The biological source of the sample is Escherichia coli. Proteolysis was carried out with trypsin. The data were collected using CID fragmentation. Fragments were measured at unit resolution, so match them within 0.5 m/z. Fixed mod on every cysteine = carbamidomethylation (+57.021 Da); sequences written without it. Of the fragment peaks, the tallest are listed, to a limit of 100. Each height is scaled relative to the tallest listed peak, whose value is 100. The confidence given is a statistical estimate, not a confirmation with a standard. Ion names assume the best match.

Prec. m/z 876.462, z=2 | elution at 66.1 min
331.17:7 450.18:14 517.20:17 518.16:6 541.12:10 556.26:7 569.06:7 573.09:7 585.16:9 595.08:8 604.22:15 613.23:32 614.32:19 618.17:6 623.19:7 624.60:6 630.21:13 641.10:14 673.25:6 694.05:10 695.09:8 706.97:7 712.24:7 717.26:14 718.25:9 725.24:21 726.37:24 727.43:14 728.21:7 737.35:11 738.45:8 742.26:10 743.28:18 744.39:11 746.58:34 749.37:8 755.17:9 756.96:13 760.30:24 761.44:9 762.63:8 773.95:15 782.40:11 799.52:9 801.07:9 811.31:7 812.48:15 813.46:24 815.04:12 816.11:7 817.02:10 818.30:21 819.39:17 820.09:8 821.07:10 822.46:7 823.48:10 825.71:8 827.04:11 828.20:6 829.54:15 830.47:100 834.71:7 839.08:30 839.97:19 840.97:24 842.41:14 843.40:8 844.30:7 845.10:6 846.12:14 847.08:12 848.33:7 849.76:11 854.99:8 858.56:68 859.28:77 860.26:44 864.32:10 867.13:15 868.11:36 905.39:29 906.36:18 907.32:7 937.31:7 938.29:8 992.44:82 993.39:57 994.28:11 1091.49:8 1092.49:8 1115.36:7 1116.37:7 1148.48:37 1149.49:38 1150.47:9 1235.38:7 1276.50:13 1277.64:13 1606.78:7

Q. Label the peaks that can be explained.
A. [(331.17, "y_3"), (517.20, "y_5"), (518.16, "y_5 13C"), (604.22, "b_5"), (613.23, "y_6-NH3"), (630.21, "y_6"), (717.26, "y_7"), (742.26, "b_7-H2O"), (743.28, "b_7-NH3"), (744.39, "b_7-NH3 13C"), (746.58, "y_15^2+"), (760.30, "b_7"), (761.44, "b_7 13C"), (818.30, "y_8"), (905.39, "y_9"), (906.36, "y_9 13C"), (992.44, "y_10"), (993.39, "y_10 13C"), (1091.49, "y_11"), (1148.48, "y_12"), (1276.50, "y_13"), (1277.64, "y_13 13C")]

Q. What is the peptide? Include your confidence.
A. {"LFSQQGVSSTSLGEIAK": 0.99}

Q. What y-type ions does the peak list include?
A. y3, y5, y6, y7, y8, y9, y10, y11, y12, y13 and y15.

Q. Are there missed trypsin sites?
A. None were missed.

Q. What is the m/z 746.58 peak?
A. The peak at m/z 746.58 belongs to y_15^2+, i.e. the last 15 residues (SQQGVSSTSLGEIAK), charge 2+.

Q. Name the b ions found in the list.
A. b5 and b7.